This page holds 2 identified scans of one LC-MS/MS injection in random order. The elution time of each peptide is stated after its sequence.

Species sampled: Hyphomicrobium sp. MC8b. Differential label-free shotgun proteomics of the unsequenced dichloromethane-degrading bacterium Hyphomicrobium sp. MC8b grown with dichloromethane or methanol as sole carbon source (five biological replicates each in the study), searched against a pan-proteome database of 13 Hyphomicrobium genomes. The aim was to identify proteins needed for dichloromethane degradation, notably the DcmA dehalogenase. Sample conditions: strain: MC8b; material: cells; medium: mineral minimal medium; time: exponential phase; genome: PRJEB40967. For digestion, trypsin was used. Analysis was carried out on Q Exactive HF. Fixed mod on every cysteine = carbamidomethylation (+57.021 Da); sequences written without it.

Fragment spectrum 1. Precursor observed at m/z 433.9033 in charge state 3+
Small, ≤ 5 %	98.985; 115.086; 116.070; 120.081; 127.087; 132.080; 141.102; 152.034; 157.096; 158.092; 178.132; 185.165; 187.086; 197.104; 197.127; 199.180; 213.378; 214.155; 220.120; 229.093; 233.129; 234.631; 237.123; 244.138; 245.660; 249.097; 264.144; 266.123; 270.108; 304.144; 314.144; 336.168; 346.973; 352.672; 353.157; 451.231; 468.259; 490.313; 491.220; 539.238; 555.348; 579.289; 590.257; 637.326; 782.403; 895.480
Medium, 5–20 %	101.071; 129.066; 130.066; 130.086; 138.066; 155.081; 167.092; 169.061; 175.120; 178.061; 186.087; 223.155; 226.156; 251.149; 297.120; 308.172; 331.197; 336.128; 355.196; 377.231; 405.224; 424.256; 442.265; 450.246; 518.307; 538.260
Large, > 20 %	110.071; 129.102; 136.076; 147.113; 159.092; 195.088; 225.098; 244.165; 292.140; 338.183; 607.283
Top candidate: PGHILWQHSPK, near certain, 99%
Assignments: 147.113 = y1+, 244.165 = y2+, 331.197 = y3+, 468.259 = y4+, 234.631 = y4++, 782.403 = y6+, 895.480 = y7+, 155.081 = b2+, 292.140 = b3+, 405.224 = b4+, 518.307 = b5+, 129.102 = y1-H2O+, 130.086 = y1-NH3+, 226.156 = y2-H2O+, 157.096 = y3-H2O++, 450.246 = y4-H2O+, 451.231 = y4-NH3+, 579.289 = y5-NH3+, 127.087 = a2+, 264.144 = a3+, 377.231 = a4+, 490.313 = a5+, 167.092 = internal GH-CO, 195.088 = internal GH, 197.104 = internal HS-CO, 223.155 = internal HI-CO, 225.098 = internal HS, 251.149 = internal HI, 266.123 = internal QH, 308.172 = internal GHI, 353.157 = internal QHS, 539.238 = internal WQHS, 101.071 = Imm-Q, 110.071 = Imm-H, 159.092 = Imm-W
RT: 19.5 min

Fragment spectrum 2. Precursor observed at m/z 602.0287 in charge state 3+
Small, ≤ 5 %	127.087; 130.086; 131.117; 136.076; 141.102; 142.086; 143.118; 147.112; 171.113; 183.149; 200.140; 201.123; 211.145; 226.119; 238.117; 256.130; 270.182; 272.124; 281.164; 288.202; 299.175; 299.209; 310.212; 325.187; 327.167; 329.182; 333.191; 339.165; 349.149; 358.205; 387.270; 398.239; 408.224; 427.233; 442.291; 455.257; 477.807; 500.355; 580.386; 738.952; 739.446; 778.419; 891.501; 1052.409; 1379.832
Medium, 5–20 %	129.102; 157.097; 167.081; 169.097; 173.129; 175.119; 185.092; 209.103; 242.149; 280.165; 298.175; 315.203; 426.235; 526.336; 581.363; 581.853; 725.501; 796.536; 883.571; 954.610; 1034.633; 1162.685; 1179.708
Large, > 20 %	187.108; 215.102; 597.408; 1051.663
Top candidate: DVIPSLQPASAKPLVLR, near certain, 99%
Assignments: 175.119 = y1+, 288.202 = y2+, 387.270 = y3+, 500.355 = y4+, 597.408 = y5+, 299.209 = y5++, 725.501 = y6+, 796.536 = y7+, 883.571 = y8+, 442.291 = y8++, 954.610 = y9+, 477.807 = y9++, 1051.663 = y10+, 526.336 = y10++, 1179.708 = y11+, 1379.832 = y13+, 738.952 = y14++, 215.102 = b2+, 580.386 = y5-NH3+, 1034.633 = y10-NH3+, 1162.685 = y11-NH3+, 581.363 = y11-H2O++, 581.853 = y11-NH3++, 187.108 = a2+, 141.102 = internal PA-CO, 157.097 = internal PS-CO, 167.081 = internal PS-H2O, 169.097 = internal PA, 173.129 = internal SL-CO, 183.149 = internal IP-CO, 185.092 = internal PS, 200.140 = internal AK, 201.123 = internal SL, 211.145 = internal IP, 226.119 = internal QP, 238.117 = internal PAS-H2O, 242.149 = internal LQ, 256.130 = internal PAS, 280.165 = internal IPS-H2O, 298.175 = internal IPS, 310.212 = internal VIP, 327.167 = internal PASA, 329.182 = internal SLQ, 426.235 = internal PSLQ
RT: 68.0 min